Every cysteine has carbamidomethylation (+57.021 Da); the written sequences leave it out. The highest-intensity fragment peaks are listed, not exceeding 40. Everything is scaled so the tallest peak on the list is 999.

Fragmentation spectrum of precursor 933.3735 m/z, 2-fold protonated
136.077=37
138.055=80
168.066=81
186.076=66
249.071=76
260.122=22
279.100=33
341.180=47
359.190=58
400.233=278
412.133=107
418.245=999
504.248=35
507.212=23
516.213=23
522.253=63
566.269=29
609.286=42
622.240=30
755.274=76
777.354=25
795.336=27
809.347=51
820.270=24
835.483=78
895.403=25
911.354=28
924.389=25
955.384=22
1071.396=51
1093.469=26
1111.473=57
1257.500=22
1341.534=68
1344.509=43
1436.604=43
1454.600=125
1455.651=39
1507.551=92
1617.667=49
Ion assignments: 136.077 (immonium Y), 249.071 (y2), 260.122 (b3), 341.180 (b4-H2O), 359.190 (b4), 412.133 (y3), 504.248 (b5-H2O), 507.212 (y4-H2O), 522.253 (b5), 609.286 (b6), 622.240 (y5-H2O), 755.274 (y6), 777.354 (b8-H2O), 911.354 (y8), 955.384 (b9), 1071.396 (y9), 1093.469 (b11-H2O), 1111.473 (b11), 1341.534 (b13), 1344.509 (y12), 1436.604 (b14-H2O), 1454.600 (b14), 1507.551 (y13), 1617.667 (b15)
Proposed peptide: SATVYSGECGVDDLYDD (99%)
Error: +0.8 ppm
Explained intensity: 40%
Backbone bonds with an ion: 10 of 16
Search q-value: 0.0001
Observed mass: 1864.732 Da
Residues the ladder does not order: S1-T3, G7-E8, G10-V11

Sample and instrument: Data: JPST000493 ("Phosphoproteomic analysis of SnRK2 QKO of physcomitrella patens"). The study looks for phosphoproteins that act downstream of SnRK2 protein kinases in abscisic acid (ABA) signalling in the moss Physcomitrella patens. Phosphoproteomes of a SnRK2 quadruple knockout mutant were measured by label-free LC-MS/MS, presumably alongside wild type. Experimental condition: organism: Physcomitrella patens. The sample was digested using trypsin. The instrument used was TripleTOF 5600.